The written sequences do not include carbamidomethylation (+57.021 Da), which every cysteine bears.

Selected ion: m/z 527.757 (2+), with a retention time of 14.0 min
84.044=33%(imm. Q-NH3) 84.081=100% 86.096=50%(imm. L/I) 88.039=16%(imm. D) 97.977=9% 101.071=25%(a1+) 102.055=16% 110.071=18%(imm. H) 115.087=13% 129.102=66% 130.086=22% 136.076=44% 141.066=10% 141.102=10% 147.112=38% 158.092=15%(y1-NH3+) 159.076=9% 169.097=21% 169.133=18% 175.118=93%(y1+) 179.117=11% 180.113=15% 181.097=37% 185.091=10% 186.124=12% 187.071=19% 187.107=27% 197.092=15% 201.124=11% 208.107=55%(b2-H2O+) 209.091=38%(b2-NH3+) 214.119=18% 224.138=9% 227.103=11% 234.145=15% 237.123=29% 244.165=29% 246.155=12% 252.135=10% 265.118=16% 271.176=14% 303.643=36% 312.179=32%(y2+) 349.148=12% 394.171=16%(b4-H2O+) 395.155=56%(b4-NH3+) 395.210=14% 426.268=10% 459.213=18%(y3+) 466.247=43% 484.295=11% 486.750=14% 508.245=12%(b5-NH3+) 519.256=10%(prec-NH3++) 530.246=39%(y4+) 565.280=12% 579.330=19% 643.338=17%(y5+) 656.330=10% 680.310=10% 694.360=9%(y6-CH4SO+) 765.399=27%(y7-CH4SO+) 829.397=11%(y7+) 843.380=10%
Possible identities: {"QPADLAM(ox)HR": "confident, 99%"}
Modifications: oxidation on M7
Backbone bonds with an ion: 6 of 8
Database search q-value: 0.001
From protein: Zinc finger protein 668 (ZNF668, Q96K58)
Taxon: Homo sapiens
Neutral mass: 1053.499 Da

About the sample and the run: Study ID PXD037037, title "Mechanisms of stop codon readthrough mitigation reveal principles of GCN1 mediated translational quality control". Species in the dataset: Caenorhabditis elegans and Homo sapiens. The peptides result from digestion with trypsin. Acquired on Q Exactive HF with HCD.